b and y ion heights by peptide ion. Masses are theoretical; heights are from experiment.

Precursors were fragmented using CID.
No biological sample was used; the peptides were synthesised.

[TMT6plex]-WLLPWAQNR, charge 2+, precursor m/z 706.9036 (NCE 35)
289.1619  1.00 = y2,
416.2495  34.01 = b1,
417.2205  7.00 = y3,
442.7405  1.00 = y7++,
488.2576  4.00 = y4,
529.3336  54.00 = b2,
642.4177  77.00 = b3,
674.3369  12.00 = y5,
739.4704  4.00 = b4,
771.3896  100.00 = y6,
884.4737  37.01 = y7,
925.5497  11.00 = b5,
996.5869  9.00 = b6,
997.5578  43.99 = y8,
1124.6454  5.00 = b7,
1238.6884  6.00 = b8

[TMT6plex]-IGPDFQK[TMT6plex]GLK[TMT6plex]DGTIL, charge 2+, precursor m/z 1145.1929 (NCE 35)
343.2543  2.00 = b1,
400.2757  1.00 = b2,
612.3555  15.00 = b4,
707.9266  12.00 = b9++,
759.4238  2.00 = b5,
765.9846  2.00 = y10++,
839.5188  9.00 = y11++,
875.5400  3.00 = y6,
886.5555  9.00 = b10++,
887.4824  3.00 = b6,
944.0690  100.00 = b11++,
945.5587  5.00 = y13++,
972.5797  2.00 = b12++,
974.0694  12.00 = y14++,
988.6240  2.00 = y7,
1023.1036  12.00 = b13++,
1045.6455  5.00 = y8,
1079.6456  16.00 = b14++,
1244.7404  3.00 = b7,
1301.7618  1.00 = b8,
1402.9033  3.00 = y9,
1414.8458  3.00 = b9,
1678.0304  9.00 = y11,
1890.1101  1.00 = y13,
1947.1316  3.00 = y14

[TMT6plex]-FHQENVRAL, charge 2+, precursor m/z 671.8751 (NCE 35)
229.6579  2.00 = y4++,
359.2401  5.00 = y3,
377.2386  30.00 = b1,
386.2030  5.00 = b4++,
443.2245  37.99 = b5++,
458.3085  6.00 = y4,
483.7594  16.00 = y8++,
492.7587  23.00 = b6++,
514.2975  28.00 = b2,
570.8092  100.00 = b7++,
572.3515  37.01 = y5,
606.3278  26.00 = b8++,
642.3561  20.00 = b3,
701.3940  15.00 = y6,
771.3987  34.01 = b4,
829.4526  30.00 = y7,
885.4417  14.00 = b5,
966.5115  60.99 = y8,
984.5101  12.00 = b6

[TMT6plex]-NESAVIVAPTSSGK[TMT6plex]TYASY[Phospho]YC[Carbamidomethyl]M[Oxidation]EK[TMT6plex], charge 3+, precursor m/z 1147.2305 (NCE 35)
344.2131  1.00 = b1,
376.2757  5.00 = y1,
473.2557  8.00 = b2,
505.3183  1.00 = y2,
560.2878  6.00 = b3,
631.3249  14.00 = b4,
652.3537  1.00 = y3,
688.7769  1.00 = y8++,
730.3933  29.00 = b5,
812.3844  2.00 = y4,
843.4774  29.00 = b6,
900.5170  9.00 = b14++,
942.5458  33.01 = b7,
951.0408  3.00 = b15++,
975.4477  4.00 = y5,
999.4614  3.00 = y11++,
1013.5829  32.01 = b8,
1027.9720  6.00 = y12++,
1032.5725  1.00 = b16++,
1068.0911  6.00 = b17++,
1071.4880  4.00 = y13++,
1110.6356  5.00 = b9,
1111.6071  5.00 = b18++,
1115.0042  100.00 = y14++,
1165.5280  9.00 = y15++,
1211.6833  1.00 = b10,
1214.0543  22.00 = y16++,
1218.4774  6.00 = y6,
1233.1219  4.00 = b19++,
1249.5729  18.01 = y17++,
1298.7153  7.00 = b11,
1305.5094  2.00 = y7,
1314.6536  5.00 = b20++,
1355.6492  11.00 = y19++,
1385.7474  1.00 = b12,
1394.6689  2.00 = b21++,
1405.1833  4.00 = y20++,
1440.7019  4.00 = y21++,
1442.7688  2.00 = b13,
1468.1866  1.00 = b22++,
1484.2179  2.00 = y22++,
1532.7079  4.00 = b23++,
1539.6099  3.00 = y9,
1548.7391  1.00 = y23++,
1640.6575  3.00 = y10